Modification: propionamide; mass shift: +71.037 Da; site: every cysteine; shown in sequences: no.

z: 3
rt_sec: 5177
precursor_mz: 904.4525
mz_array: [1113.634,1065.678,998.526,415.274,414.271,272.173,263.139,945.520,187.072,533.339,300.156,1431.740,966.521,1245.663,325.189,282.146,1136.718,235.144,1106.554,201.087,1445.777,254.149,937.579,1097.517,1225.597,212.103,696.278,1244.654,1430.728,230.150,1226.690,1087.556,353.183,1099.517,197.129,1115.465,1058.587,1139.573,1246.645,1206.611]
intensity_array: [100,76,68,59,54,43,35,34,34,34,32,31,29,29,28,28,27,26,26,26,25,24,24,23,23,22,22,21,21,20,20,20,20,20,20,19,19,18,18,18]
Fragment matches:
y10 1113.634
y17^2+ 998.526
y19^2+ 1106.554
y21^2+ 1206.611
b2 187.072
b3 300.156
y17-CH4SO^2+ 966.521
b3-H2O 282.146
b4-H2O 353.183
Ranked matches:
1. EGLAESEPM[Oxidation]ICHTLPLPEGFQVVK [90%]
Chemical formula: C120H191N29O38S2
Calculated mass: 2710.3346 Da
Precursor error: +0.4 ppm

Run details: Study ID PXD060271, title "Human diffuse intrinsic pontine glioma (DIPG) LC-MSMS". Sample: Homo sapiens. Proteolysis: trypsin. Peptides were fragmented with HCD and the spectra were recorded on Q Exactive HF.